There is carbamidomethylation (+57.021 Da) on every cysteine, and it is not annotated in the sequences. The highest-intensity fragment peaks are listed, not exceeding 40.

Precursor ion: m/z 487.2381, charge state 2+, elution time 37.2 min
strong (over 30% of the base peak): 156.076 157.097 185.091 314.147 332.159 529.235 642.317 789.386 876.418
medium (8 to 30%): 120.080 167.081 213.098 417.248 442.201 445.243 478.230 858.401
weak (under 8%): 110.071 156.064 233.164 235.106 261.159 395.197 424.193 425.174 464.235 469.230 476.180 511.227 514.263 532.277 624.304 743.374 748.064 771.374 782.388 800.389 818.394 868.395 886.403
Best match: PSFLSQTGH
P(correct): 99%
Modifications: none | Formula: C43H64N12O14 | From protein: F-BAR domain only protein 1 (FCHO1, O14526) | Protein positions: 601-609 | Organism: Homo sapiens | Neutral mass: 972.462 Da | Order not shown by the fragments: none
Peak labels: Imm-H 110.071, Imm-F 120.080, y1 156.076, a2 157.097, b2-H2O 167.081, b2 185.091, y2 213.098, int FL-CO 233.164, int SF 235.106, int FL 261.159, y3 314.147, b3 332.159, y7++ 395.197, a4 417.248, y4-H2O 424.193, y4-NH3 425.174, y4 442.201, b4 445.243, prec-H2O++ 478.230, y5-H2O 511.227, b5-H2O 514.263, y5 529.235, b5 532.277, y6-H2O 624.304, y6 642.317, b7-H2O 743.374, y7-H2O 771.374, y7 789.386, b8-H2O 800.389, b8 818.394, y8-H2O 858.401, y8 876.418

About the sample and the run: Origin (species): Homo sapiens. Fragmentation: HCD.